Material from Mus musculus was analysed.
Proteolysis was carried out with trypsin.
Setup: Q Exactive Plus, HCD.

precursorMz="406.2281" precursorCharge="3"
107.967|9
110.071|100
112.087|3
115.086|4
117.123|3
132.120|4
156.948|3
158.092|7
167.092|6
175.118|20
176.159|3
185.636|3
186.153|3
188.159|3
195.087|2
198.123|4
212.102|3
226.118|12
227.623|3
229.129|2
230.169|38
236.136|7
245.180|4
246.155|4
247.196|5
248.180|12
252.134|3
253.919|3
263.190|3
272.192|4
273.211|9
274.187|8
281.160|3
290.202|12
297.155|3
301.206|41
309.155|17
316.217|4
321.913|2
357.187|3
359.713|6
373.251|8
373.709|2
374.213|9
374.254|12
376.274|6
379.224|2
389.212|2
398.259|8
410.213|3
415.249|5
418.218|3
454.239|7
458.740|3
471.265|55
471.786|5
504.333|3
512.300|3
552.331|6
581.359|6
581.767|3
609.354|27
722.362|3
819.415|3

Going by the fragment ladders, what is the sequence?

With a charge of 3+, the precursor at m/z 406.2281 amounts to 1215.662 Da as a neutral molecule.

The y ions, taken from the C-terminus, build up from water plus a proton (19.018):
y1 175.118: +156.100 = R
y2 246.155: +71.037 = A
y3 374.213: +128.058 = Q
y4 471.265: +97.052 = P
y? 722.362: +251.097 = maybe H + N; order not shown
y? 819.415: +97.053 = P
Intact peptide (MH+) less the final y ion: 397.25 = maybe A + P, after taking off the terminal +229.16; order not shown

b series | from N-terminus | start H+ (1.007):
b1 301.206: +300.199 = A with the terminal +229.16
b2 398.259: +97.053 = P
b4 552.331: +154.072 = maybe G + P; order not shown
b5 609.354: +57.023 = G

The complement of y 722.362 lies 57.02 from b 552.331: G
The complement of y 471.265 lies 137.06 from b 609.354: H

The peptide comes out as [TMT6plex]-APPGGHPQAR, calculated mass 1215.668 Da.

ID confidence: 99%
Marked peaks: 175.118 (y1), 246.155 (y2), 374.213 (y3), 471.265 (y4), 236.136 (y4^2+), 722.362 (y7), 819.415 (y8), 410.213 (y8^2+), 458.740 (y9^2+), 301.206 (b1), 398.259 (b2), 552.331 (b4), 609.354 (b5), 373.709 (b6^2+), 158.092 (y1-NH3), 229.129 (y2-NH3), 357.187 (y3-NH3), 454.239 (y4-NH3), 227.623 (y4-NH3^2+), 273.211 (a1), 581.359 (a5), 167.092 (int(GH-CO)), 195.087 (int(GH)), 198.123 (int(PQ-CO)), 212.102 (int(PGG)), 226.118 (int(PQ)), 252.134 (int(PPG)), 297.155 (int(PQA)), 309.155 (int(PPGG)), 110.071 (immonium H), 112.087 (immonium R-NH3), 230.169 (whole tag)